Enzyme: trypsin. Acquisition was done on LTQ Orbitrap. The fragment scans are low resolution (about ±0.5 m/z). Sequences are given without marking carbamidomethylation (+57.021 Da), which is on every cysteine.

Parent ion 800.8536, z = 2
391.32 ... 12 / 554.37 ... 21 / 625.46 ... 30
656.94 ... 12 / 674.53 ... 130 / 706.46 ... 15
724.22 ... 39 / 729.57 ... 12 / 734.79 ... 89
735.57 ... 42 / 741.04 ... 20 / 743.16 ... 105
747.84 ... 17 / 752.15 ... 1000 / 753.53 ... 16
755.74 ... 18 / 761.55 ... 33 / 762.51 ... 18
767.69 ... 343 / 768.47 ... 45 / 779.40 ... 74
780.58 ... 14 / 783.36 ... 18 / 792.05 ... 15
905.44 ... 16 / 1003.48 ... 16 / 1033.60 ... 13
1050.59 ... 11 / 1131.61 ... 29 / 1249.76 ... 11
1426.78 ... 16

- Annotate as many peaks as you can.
  y3 +SER (391.32), y4 +Y (554.37), y6 +PK (779.40), y10 (1131.61), y12²⁺ +SE (674.53), y13²⁺ +V (724.22), b14 (1426.78), y6-H2O (761.55), y10-H3PO4 (1033.60), y12-H3PO4 (1249.76), y12-H3PO4²⁺ (625.46), p-H3PO4²⁺ (752.15), y6 isotope (780.58)

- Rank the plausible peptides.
  GPVSEGAGS[Phospho]PKYSER
Probability: 0.98